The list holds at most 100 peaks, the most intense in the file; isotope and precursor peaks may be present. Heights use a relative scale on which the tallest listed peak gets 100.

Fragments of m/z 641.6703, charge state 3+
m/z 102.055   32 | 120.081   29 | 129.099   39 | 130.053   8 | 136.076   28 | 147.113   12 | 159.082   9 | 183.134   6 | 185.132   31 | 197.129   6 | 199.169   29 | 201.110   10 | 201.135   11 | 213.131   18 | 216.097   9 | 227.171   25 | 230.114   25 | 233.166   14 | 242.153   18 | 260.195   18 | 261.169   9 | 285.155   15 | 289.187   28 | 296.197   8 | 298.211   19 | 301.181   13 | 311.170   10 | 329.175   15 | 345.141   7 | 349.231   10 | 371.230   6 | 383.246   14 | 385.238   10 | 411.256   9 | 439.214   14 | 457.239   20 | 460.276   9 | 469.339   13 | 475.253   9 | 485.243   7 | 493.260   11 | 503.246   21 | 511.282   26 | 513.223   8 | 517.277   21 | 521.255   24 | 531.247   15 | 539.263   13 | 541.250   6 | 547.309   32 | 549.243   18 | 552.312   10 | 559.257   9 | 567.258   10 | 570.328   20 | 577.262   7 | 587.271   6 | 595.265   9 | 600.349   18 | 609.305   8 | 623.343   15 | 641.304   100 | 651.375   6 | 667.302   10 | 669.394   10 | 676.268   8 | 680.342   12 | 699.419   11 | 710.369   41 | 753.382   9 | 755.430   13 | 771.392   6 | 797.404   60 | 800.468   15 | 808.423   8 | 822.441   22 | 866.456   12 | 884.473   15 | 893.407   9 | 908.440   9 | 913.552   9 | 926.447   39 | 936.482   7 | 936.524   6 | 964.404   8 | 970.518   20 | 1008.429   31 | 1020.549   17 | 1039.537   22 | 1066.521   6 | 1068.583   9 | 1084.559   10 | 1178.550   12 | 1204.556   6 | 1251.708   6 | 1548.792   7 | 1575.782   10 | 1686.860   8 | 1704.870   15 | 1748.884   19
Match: LLALSQEELESYSAELK (99%)
Molecular formula: C85H139N19O31
Precursor error: +0.3 ppm
Intensity explained: 24%
Cleavages seen: 10 of 16
Peak identities:
147.113 → y1
260.195 → y2
460.276 → y4
547.309 → y5
710.369 → y6
797.404 → y7
926.447 → y8
1039.537 → y9
298.211 → b3
755.430 → b7
884.473 → b8
371.230 → y3-H2O
908.440 → y8-H2O
866.456 → b8-H2O
345.141 → internal SQE
102.055 → imm E
136.076 → imm Y

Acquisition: Proteins were proteolysed with trypsin.